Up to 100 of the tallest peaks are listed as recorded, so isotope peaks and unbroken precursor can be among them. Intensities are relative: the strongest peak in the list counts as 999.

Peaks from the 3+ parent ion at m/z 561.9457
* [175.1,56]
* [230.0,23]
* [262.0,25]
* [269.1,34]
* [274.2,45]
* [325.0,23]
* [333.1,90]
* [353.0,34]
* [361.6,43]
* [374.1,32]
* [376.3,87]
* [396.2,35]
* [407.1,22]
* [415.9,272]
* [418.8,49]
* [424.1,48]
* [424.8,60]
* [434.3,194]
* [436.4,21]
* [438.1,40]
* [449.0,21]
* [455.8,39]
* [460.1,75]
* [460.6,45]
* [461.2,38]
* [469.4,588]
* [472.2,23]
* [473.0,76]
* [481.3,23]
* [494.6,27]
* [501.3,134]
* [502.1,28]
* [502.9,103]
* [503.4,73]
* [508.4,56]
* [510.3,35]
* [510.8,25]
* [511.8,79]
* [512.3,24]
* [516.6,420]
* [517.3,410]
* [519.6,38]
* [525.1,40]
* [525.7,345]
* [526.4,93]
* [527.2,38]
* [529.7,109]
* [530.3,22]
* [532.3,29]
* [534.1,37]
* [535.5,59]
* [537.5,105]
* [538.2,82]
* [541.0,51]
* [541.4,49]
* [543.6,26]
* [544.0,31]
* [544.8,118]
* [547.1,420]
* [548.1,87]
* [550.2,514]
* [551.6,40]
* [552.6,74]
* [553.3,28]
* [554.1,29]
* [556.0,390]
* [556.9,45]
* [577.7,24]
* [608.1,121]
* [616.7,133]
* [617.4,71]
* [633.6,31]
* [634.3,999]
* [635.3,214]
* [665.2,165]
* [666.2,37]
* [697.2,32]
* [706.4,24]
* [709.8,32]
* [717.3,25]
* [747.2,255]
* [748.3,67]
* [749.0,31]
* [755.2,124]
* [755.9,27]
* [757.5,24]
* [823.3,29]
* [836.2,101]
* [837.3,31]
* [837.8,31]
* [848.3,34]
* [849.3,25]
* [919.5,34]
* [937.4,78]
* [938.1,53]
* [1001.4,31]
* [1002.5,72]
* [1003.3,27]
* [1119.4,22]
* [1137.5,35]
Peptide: HGDNLQGNTISLC(cam)VR
Match confidence: 99%
Chemical formula: C68H114N24O24S
Theoretical neutral mass: 1682.8159 Da
Precursor mass error: -0.3 ppm
Share of listed intensity explained: 56%
Backbone bonds with an ion: 8 of 14
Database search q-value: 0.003
Protein: ferredoxin--NADP(+) reductase (petH, B1X5H6)
Location: 166-180
Measured neutral mass: 1682.815 Da
Annotated peaks: y1 (175.1), b6++ (333.1), y7-H2O++ (415.9), b4 (424.1), y3 (434.3), b9++ (469.4), y9-H2O++ (501.3), b10-H2O++ (516.6), b10++ (525.7), y4 (547.1), y4 M+1 (548.1), prec-H2O+++ (556.0), b12-H2O++ (616.7), y5 (634.3), y5 M+1 (635.3), b6 (665.2), b6 M+1 (666.2), y6 (747.2), y6 M+1 (748.3), b14++ (755.2), b8 (836.2), b8 M+1 (837.3), b9 (937.4), b11 (1137.5)

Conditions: Sample from Paulinella chromatophora. Spatial proteomics (LOPIT-DC) of the amoeba Paulinella chromatophora to map protein localisation, including the recently acquired photosynthetic chromatophore organelle. Four independent cultures were lysed and fractionated by differential ultracentrifugation into 10 fractions plus whole cell lysate, which were TMT-labelled and pooled per replicate. The sample: material: cells; channels: 10 differential centrifugation fractions plus whole cell lysate. Digestion was done with trypsin. Instrument: Orbitrap Fusion Lumos; fragmentation: CID. Fragment m/z values are accurate only to about 0.5.